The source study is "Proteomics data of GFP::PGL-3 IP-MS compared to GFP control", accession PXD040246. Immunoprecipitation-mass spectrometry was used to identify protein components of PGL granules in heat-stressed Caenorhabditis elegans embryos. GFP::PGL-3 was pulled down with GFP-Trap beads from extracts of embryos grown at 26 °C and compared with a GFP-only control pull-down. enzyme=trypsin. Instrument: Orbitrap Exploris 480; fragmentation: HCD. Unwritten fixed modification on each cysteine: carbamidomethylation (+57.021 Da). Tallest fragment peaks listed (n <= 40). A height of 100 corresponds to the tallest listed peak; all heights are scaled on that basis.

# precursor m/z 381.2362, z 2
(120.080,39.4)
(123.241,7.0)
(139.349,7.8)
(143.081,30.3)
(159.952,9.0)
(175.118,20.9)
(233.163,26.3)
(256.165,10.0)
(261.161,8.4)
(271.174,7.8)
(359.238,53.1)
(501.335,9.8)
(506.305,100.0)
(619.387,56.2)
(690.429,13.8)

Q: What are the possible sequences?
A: AALFAIR
Match probability: 99%

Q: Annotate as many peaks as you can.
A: y1 = 175.118; y3 = 359.238; y4 = 506.305; y5 = 619.387; y6 = 690.429; b2 = 143.081; b3 = 256.165; y2-NH3 = 271.174; imm. F = 120.080